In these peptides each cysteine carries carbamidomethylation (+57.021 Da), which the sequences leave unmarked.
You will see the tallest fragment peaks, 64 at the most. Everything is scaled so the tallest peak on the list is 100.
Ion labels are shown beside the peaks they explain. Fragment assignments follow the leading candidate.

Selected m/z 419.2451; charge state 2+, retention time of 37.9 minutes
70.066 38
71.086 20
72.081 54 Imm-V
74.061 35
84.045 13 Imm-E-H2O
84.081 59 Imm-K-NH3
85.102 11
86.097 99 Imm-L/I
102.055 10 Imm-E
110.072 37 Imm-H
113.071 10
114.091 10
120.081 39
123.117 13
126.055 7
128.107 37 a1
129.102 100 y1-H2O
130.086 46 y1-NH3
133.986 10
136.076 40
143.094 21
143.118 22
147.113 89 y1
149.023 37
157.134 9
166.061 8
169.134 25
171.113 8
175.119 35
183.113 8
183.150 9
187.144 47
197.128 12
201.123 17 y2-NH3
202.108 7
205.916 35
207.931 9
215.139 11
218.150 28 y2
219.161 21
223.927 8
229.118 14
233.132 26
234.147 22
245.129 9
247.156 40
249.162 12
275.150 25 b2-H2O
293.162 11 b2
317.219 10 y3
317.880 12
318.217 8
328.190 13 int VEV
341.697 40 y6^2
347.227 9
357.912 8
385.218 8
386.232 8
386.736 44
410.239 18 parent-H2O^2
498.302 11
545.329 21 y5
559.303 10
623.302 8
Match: [+42.0106]-LHVEVAK
How sure: probable
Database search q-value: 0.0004 | From protein: 17S U2 SnRNP complex component HTATSF1 (Htatsf1, Q8BGC0) | Residues whose order the peaks leave open: V3-E4

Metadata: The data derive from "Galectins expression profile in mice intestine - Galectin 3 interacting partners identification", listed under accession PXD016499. Origin (species): Mus musculus. Sample conditions: strain: C57BL/6; material: jejunum enterocytes. The peptides result from digestion with trypsin. Fragmentation type: HCD.